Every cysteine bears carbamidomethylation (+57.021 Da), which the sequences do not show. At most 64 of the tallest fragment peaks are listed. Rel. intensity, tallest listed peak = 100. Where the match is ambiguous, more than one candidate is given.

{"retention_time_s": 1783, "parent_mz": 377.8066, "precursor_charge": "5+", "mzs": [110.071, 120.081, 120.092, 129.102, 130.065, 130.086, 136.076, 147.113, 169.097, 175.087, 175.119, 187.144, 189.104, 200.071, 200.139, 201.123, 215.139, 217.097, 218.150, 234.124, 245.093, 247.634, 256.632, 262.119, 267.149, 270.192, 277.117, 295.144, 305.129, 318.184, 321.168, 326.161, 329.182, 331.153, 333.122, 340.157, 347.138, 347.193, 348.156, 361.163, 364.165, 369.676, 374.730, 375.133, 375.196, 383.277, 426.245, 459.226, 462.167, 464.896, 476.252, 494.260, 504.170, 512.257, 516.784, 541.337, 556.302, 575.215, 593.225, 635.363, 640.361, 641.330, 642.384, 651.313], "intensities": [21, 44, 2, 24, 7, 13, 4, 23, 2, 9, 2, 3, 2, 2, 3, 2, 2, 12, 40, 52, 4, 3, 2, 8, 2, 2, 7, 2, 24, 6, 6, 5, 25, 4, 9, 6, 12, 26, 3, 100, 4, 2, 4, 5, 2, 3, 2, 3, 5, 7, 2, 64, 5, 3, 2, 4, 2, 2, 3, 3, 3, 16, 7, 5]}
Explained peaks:
* 147.113 = y1
* 270.192 = b2
* 383.277 = b3
* 635.363 = b5
* 318.184 = b5(2+)
* 374.730 = b6(2+)
* 556.302 = b9(2+)
* 129.102 = y1-18
* 130.086 = y1-17
* 110.071 = immonium H
* 120.081 = immonium F
Possible sequences:
#1 RLIHDLPEHHFETLK: 0.90
Modifications: none | Formula: C86H133N25O23 | Calculated monoisotopic mass: 1884.0006 Da | Mass error: -2.1 ppm | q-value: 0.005 | Protein's organism: Mus musculus | Observed mass: 1883.997 Da | Stretches of unproven order: R1-L2, H4-D5, P7-H9, H10-L14

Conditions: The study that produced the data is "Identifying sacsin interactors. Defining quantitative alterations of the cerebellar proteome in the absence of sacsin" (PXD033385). The study covers Homo sapiens and Mus musculus. Sample conditions: strain: C57BL/6; material: cerebellum; genotype: Sacs knockout; extract: whole tissue lysate (8 M urea); method: Orbitrap Exploris 480. Protein digestion was performed with trypsin. MS2 fragmentation method: HCD.